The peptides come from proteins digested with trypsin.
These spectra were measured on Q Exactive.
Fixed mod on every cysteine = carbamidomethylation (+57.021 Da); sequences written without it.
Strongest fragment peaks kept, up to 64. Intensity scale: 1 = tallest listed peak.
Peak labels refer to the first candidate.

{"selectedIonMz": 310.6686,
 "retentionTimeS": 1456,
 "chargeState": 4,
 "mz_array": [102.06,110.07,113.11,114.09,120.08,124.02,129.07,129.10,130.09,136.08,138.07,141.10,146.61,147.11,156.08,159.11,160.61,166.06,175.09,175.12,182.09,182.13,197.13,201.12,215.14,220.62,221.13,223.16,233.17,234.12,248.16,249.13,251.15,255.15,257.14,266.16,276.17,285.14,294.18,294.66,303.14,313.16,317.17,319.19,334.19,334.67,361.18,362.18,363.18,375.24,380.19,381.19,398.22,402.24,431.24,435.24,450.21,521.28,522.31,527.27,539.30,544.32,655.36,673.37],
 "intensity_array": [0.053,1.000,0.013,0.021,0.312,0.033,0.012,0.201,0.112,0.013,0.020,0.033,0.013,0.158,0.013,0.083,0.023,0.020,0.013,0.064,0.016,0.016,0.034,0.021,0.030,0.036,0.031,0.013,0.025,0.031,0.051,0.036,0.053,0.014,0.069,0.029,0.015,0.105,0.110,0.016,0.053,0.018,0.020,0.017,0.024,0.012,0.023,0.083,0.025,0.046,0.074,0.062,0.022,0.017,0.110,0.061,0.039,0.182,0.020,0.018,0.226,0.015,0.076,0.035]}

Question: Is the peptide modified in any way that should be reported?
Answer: No, none.

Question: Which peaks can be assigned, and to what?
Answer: 102.06 imm(E), 110.07 imm(H), 120.08 imm(F), 129.10 y1-H2O, 130.09 y1-NH3, 147.11 y1, 182.09 b3-H2O 2+, 223.16 int LH-CO, 249.13 b2-NH3, 251.15 int LH, 257.14 int HF-CO, 266.16 b2, 276.17 y2-H2O, 285.14 int HF, 294.18 y2, 362.18 int ELH-H2O, 363.18 b3-H2O, 380.19 int ELH, 381.19 b3, 398.22 int LHF, 431.24 y3, 450.21 b4-H2O, 527.27 int ELHF, 544.32 y4, 655.36 y5-H2O, 673.37 y5

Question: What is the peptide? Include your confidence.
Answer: HKDSVELHFK
ID confidence: 99%

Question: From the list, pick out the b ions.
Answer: b2 and b3.

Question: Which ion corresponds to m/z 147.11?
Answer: Identity of m/z 147.11: y1 - the last residue (K), charge 1+.

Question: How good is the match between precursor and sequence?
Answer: By calculation the m/z is 310.6675, which means an error of +3.6 ppm.

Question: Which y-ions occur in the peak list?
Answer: y1, y2, y3, y4 and y5.